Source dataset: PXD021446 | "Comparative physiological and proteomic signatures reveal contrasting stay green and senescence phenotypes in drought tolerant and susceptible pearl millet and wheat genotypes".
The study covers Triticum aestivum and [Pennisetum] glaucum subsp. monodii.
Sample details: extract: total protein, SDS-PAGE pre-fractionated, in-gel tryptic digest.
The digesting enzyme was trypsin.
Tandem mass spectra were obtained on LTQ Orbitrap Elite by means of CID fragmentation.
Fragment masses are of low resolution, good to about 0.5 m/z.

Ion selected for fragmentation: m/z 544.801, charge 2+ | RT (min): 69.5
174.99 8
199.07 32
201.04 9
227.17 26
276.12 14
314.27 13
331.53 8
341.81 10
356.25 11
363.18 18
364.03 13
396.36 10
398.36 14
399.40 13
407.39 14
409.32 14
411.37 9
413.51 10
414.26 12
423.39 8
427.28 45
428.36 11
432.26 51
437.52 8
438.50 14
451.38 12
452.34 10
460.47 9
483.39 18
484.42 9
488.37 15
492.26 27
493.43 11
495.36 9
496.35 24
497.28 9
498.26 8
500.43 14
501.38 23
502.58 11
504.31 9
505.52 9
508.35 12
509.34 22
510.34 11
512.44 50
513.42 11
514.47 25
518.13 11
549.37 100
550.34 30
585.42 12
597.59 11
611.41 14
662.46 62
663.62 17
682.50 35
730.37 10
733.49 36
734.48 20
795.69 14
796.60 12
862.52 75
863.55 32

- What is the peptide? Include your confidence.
  LLEALGETSR - 0.99

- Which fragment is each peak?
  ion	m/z
y1	174.99
y3	363.18
y4	492.26
y5	549.37
y6	662.46
y7	733.49
y8	862.52
y9++	488.37
b2	227.17
b3	356.25
b4	427.28
b6	597.59
b4-H2O	409.32
a2	199.07
b4 13C	428.36
y4 13C	493.43
y5 13C	550.34
y6 13C	663.62
y7 13C	734.48
y8 13C	863.55

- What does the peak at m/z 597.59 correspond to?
  m/z: 597.59 | Ion: b6 | Description: the first 6 residues (LLEALG), charge 1+

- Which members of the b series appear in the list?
  b2, b3, b4 and b6.

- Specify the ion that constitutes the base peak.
  m/z 549.37 corresponds to y5, i.e. the last 5 residues (GETSR), charge 1+.

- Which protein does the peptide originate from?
  Mevalonate kinase (CAMPLR22A2D_LOCUS1121, A0A9R1F102, Triticum aestivum), residues 69 to 78; the same sequence is also encoded elsewhere (other genes: 1).